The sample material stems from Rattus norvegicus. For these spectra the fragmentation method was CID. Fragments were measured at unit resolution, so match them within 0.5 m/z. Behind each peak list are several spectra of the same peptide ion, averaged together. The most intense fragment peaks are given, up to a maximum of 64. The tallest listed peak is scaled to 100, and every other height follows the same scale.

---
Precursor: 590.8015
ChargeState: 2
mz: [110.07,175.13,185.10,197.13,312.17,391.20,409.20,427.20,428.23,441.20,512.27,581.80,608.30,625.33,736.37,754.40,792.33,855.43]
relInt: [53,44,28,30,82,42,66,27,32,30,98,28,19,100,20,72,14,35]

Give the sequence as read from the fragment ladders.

The uncharged mass of the precursor at m/z 590.8015 (2+) is 1179.588 Da.

y series (read from the C-terminus; start 19.018, water plus a proton):
y1 175.13: +156.11 = R
y2 312.17: +137.04 = H
y3 441.20: +129.03 = E
y4 512.27: +71.07 = A
y5 625.33: +113.06 = L/I
y6 754.40: +129.07 = E
y7 855.43: +101.03 = T
Between the last y ion and the whole peptide (MH+): 325.17 = residues left unassigned

Partial sequence: <gap 325.17>TELAEHR. Leu and Ile weigh the same, so both are written L.

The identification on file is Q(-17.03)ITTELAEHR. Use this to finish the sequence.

- Q(-17.03)IT: calculated 325.164, observed 325.17
Calculated mass 1179.588 Da; observed 1179.588 Da.

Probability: 0.99
Fragment matches: y(1) (175.13); y(2) (312.17); y(3) (441.20); y(4) (512.27); y(5) (625.33); y(6) (754.40); y(7) (855.43); y(7)^2 (428.23); b(4) (427.20); y(5)-NH3 (608.30); y(6)-H2O (736.37); b(4)-H2O (409.20); a(2) (197.13); p-H2O^2 (581.80); imm. H (110.07)